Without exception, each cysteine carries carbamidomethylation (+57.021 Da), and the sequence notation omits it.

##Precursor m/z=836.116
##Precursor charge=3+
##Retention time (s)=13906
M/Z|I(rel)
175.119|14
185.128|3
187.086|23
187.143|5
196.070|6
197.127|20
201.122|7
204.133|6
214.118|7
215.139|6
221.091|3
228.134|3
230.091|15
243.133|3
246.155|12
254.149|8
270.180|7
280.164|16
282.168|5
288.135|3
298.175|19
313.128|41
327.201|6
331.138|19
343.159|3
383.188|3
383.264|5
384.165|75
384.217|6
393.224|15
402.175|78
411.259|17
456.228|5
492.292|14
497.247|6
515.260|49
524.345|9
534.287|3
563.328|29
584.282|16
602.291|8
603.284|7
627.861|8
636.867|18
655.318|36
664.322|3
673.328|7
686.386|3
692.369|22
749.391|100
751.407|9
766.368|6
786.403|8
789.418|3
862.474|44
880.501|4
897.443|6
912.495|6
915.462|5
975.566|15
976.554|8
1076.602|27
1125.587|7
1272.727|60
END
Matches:
- [Carbamyl]-WTAISALEYGVPVTLIGEAVFAR | 99%
Modifications: carbamylation on the N-terminus | Formula: C117H180N28O33 | Calculated mass: 2505.3268 Da | Intensity explained: 85% | Cleavages seen: 18 of 22 | Precursor neutral mass: 2505.326 Da | Order taken from the database: L7-E8, Y9-V11, P12-V13
Fragment matches:
175.119: y1
185.128: internal AI
187.143: internal TL-CO
197.127: internal VP
201.122: internal IS
215.139: internal TL
221.091: internal YG
230.091: b1
243.133: internal LE
246.155: y2
254.149: internal GVP
280.164: internal PVT-H2O
282.168: y5²⁺
298.175: internal PVT
313.128: b2-H2O
331.138: b2
384.165: b3-H2O
393.224: y3
402.175: b3
411.259: internal PVTL
492.292: y4
497.247: b4-H2O
515.260: b4
524.345: internal PVTLI
563.328: y5
584.282: b5-H2O
602.291: b5
627.861: y12-H2O²⁺
636.867: y12²⁺
655.318: b6-H2O
673.328: b6
692.369: y6
749.391: y7
862.474: y8
897.443: b8-H2O
915.462: b8
975.566: y9
1076.602: y10
1272.727: y12

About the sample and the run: The sample analysed here came from Homo sapiens. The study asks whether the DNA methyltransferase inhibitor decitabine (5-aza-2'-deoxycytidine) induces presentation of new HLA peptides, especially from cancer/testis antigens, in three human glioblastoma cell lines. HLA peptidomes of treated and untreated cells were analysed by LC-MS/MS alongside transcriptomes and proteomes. Sample conditions: material: glioblastoma cell line cells. Fragmentation type: HCD.